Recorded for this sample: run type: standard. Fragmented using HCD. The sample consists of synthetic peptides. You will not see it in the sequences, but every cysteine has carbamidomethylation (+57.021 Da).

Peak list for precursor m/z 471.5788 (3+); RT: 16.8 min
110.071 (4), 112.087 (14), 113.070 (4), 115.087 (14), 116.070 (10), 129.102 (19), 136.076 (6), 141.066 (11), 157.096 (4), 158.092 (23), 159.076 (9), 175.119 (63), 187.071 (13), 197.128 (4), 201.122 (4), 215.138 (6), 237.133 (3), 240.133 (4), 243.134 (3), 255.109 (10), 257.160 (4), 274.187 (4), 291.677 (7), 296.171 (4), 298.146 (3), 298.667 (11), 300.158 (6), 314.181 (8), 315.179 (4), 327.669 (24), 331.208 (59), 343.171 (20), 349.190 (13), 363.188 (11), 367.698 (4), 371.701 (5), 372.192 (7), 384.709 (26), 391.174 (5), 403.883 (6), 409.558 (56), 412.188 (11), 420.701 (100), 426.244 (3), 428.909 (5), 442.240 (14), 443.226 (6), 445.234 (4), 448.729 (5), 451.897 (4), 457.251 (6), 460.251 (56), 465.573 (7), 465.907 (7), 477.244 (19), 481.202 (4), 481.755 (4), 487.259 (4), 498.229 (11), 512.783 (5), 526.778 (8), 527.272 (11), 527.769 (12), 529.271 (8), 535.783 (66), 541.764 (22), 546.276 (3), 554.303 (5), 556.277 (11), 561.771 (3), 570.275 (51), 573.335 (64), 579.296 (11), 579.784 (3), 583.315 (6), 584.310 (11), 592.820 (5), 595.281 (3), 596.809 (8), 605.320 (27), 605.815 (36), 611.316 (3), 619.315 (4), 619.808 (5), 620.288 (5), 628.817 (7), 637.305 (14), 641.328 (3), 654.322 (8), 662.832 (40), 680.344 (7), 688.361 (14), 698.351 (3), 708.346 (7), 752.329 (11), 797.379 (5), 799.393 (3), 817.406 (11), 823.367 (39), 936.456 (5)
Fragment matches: 175.119 y1 +R | 274.187 y2 +V | 331.208 y3 +G | 460.251 y4 +E | 573.335 y5 +I | 688.361 y6 +D | 817.406 y7 +E | 487.259 y8 2+ +R | 535.783 y9 2+ +P | 409.558 y10 3+ +R | 187.071 b2 +AD | 343.171 b3 +R | 298.667 b5 2+ +PR | 363.188 b6 2+ +E | 420.701 b7 2+ +D | 477.244 b8 2+ +I | 541.764 b9 2+ +E | 570.275 b10 2+ +G | 619.808 b11 2+ +V | 158.092 y1-NH3 | 257.160 y2-NH3 | 314.181 y3-NH3 | 442.240 y4-H2O | 443.226 y4-NH3 | 799.393 y7-H2O | 526.778 y9-H2O 2+ | 527.272 y9-NH3 2+ | 605.320 y10-NH3 2+ | 662.832 y11-NH3 2+ | 579.296 b5-NH3 | 708.346 b6-NH3 | 823.367 b7-NH3 | 412.188 b7-NH3 2+ | 936.456 b8-NH3 | 159.076 a2 | 315.179 a3 | 465.573 prec-H2O 3+ | 465.907 prec-NH3 3+ | 129.102 int. GV-CO | 157.096 int. GV | 215.138 int. IE-CO | 243.134 int. IE | 300.158 int. IEG | 498.229 int. PRED | 611.316 int. PREDI | 112.087 R-NH3 immonium | 527.769 y9-NH3 2+ isotope
Peptide: ADRPREDIEGVR
Confidence: firm, 99%
Other candidates: nothing close
Mods: none
Formula: C57H97N21O21
Theoretical neutral mass: 1411.7168 Da
Mass error: -1.6 ppm
Order taken from the database: A1-D2